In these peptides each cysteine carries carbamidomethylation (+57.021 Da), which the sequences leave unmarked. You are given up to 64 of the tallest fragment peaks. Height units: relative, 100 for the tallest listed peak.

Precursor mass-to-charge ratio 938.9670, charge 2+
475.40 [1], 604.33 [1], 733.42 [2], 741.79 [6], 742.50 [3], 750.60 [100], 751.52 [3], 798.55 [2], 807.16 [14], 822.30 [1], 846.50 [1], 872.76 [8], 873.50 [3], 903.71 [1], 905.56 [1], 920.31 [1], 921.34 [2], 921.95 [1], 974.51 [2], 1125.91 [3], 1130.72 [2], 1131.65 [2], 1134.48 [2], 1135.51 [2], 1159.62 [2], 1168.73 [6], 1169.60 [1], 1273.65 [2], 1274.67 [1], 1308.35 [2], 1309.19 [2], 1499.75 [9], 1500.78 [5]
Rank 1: TYIPENGQQLEESIQK
Chance of being right: 99%
Modified residues: none
Elemental formula: C81H129N21O30
Calculated mass: 1875.9214 Da
Mass error: -1.1 ppm
Matched intensity: 68%
Cleavages seen: 5 of 15
Order taken from the database: T1-Y2, P4-N6, G7-Q9, E11-K16
Matched peaks: y6 at 733.42 | y13(2+) at 750.60 | y14(2+) at 807.16 | y7 at 846.50 | y10 at 1159.62 | y13 at 1499.75 | y13 13C at 1500.78

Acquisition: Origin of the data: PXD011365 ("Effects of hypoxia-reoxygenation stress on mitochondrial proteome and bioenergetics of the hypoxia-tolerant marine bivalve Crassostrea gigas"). The material is from Magallana gigas. Conditions of this sample: material: gill mitochondria; extract: phosphoprotein-enriched mitochondrial proteins. The protease here was trypsin. Fragment masses are of low resolution, good to about 0.5 m/z.